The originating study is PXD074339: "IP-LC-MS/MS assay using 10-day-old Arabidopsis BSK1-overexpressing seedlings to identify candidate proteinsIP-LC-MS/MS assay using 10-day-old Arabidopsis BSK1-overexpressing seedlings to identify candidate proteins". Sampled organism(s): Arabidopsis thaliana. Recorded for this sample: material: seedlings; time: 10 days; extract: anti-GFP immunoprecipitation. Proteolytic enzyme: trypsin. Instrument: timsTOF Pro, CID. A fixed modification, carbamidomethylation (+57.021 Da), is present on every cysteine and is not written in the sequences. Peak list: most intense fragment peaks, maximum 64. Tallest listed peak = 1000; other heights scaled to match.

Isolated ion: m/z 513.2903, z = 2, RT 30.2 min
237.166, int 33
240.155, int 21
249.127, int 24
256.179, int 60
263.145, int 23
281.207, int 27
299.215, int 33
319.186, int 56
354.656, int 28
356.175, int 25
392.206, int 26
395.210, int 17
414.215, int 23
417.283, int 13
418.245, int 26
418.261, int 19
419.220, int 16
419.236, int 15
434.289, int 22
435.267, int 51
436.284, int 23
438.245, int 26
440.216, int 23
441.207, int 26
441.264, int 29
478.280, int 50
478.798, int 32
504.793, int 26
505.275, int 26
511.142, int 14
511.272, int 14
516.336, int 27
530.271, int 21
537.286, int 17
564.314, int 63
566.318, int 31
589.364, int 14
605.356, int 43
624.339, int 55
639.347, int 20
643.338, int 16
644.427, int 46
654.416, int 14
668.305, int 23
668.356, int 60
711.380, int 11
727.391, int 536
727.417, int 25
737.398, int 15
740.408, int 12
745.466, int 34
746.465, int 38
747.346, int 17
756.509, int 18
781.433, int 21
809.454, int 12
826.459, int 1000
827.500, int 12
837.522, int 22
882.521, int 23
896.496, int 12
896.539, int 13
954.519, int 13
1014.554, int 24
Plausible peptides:
  AKVYEFLR (75%)
Precursor neutral mass: 1024.566 Da
Explained peaks: y6 = 826.46, y5 = 727.39, y4 = 564.31, y3 = 435.27, y3-NH3 = 418.25